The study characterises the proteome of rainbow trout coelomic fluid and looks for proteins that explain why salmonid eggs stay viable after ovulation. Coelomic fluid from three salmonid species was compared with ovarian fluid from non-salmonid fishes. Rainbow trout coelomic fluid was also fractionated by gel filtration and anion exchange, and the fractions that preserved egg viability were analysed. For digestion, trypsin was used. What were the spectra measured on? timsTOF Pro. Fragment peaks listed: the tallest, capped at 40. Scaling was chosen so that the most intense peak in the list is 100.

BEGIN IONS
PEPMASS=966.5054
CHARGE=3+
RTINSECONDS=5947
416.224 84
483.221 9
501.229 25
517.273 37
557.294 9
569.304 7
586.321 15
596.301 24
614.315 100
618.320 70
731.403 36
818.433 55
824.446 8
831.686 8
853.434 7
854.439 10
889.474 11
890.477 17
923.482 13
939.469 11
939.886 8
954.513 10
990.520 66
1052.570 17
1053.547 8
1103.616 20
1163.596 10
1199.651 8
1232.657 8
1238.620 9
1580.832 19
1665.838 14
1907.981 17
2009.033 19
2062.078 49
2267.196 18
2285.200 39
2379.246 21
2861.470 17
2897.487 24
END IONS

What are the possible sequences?
VGSAADIPLDIGELDLSQLTASLTTPSGR
How sure: 0.99

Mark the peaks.
mz,ion
416.22,y4
483.22,b6-18
501.23,b6
517.27,y5
586.32,a7
596.30,b7-18
614.32,b7
618.32,y6
731.40,y7
818.43,y8
824.45,b9
889.47,y9
923.48,y18(2+)
939.47,b10
990.52,y10
1052.57,b11
1103.62,y11
1238.62,b13
1907.98,b19
2009.03,b20
2062.08,b21-18
2267.20,y22-17
2379.25,y23-18
2897.49,p

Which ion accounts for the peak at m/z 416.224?
Ion y4 is the peak at m/z 416.224: the last 4 residues (PSGR), charge 1+.

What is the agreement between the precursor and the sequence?
The calculated m/z comes out at 966.5083, for an error of -3.0 ppm.